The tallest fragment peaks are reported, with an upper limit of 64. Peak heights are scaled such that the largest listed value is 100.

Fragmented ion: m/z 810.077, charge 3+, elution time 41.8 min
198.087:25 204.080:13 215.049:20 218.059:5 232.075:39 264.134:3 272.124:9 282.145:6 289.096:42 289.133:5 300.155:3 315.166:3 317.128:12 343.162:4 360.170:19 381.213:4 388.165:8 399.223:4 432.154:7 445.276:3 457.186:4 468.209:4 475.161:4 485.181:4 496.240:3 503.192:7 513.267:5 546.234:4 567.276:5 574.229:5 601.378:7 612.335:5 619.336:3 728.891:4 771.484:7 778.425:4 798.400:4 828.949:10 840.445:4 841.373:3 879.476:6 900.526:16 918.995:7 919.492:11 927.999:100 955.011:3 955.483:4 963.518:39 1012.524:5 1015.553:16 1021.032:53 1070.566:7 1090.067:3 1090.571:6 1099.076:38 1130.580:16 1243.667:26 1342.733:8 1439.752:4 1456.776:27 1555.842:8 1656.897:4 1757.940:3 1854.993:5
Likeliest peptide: AC(+57.02)GVDAPTTVNVLDDEGIRQGIK (0.99)
Theoretical neutral mass: 2427.2064 Da
Cleavages seen: 17 of 22
Neutral mass: 2427.209 Da
Order not shown by the fragments: A1-C2, G17-I18, Q20-K23
Peak annotations:
445.276 y4
601.378 y5
771.484 y7
900.526 y8
1015.553 y9
1130.580 y10
1243.667 y11
1342.733 y12
1456.776 y13
728.891 y13++
1555.842 y14
778.425 y14++
1656.897 y15
828.949 y15++
1757.940 y16
879.476 y16++
1854.993 y17
927.999 y17++
963.518 y18++
1021.032 y19++
1070.566 y20++
1099.076 y21++
232.075 b2
289.096 b3
388.165 b4
503.192 b5
574.229 b6
1439.752 y13-NH3
918.995 y17-H2O++
919.492 y17-NH3++
955.011 y18-NH3++
1012.524 y19-NH3++
1090.067 y21-H2O++
1090.571 y21-NH3++
485.181 b5-H2O
204.080 a2
360.170 a4
546.234 a6
218.059 int. C(+57.02)G
272.124 int. GVD
282.145 int. PTT-H2O
300.155 int. PTT
315.166 int. TVN
317.128 int. C(+57.02)GV
343.162 int. GVDA
399.223 int. PTTV
432.154 int. C(+57.02)GVD
513.267 int. PTTVN
612.335 int. PTTVNV

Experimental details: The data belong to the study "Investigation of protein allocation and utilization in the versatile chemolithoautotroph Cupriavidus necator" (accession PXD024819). Taxonomy: Cupriavidus necator H16. Digestion enzyme: trypsin. Peptides were fragmented with HCD and the spectra were recorded on Q Exactive HF.